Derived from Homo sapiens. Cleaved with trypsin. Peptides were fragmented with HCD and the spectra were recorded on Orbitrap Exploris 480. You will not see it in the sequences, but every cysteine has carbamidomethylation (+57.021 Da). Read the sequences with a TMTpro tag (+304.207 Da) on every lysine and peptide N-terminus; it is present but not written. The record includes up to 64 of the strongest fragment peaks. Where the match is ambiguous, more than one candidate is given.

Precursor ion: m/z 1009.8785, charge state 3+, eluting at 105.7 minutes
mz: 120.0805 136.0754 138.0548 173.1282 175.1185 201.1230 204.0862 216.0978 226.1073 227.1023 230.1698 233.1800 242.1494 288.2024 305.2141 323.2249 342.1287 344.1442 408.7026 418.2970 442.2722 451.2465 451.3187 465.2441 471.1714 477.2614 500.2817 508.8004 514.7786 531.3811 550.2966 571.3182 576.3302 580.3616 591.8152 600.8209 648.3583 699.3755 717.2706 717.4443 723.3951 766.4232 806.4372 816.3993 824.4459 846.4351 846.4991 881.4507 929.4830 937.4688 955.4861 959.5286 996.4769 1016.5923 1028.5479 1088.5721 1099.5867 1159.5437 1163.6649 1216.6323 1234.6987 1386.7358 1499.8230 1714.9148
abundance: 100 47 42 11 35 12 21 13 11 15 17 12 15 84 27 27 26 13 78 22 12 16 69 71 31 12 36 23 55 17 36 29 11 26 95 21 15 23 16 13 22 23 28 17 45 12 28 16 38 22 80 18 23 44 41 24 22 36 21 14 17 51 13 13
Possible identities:
- HQMDLVATLSQLGLQELFQAPDLR | secure
PTMs: only the fixed ones; Molecular formula: C128[13C]7H220N34[15N]2O40S; Calculated monoisotopic mass: 3026.6184 Da; Intensity explained: 53%; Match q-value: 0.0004; Taxon: Homo sapiens
Fragment matches: 120.0805 = imm. F | 173.1282 = internal LS-CO | 175.1185 = y1 | 201.1230 = internal LS | 216.0978 = internal SQ | 242.1494 = internal QL | 288.2024 = y2 | 305.2141 = intact tag | 408.7026 = b4++ | 442.2722 = b1 | 465.2441 = b5++ | 500.2817 = y4 | 514.7786 = b6++ | 550.2966 = b7++ | 571.3182 = y5 | 591.8152 = b8-H2O++ | 600.8209 = b8++ | 648.3583 = b9-H2O++ | 699.3755 = y6 | 816.3993 = b4 | 929.4830 = b5 | 959.5286 = y8 | 1028.5479 = b6 | 1088.5721 = y9 | 1099.5867 = b7 | 1216.6323 = y10 | 1386.7358 = y12 | 1499.8230 = y13 | 1714.9148 = y15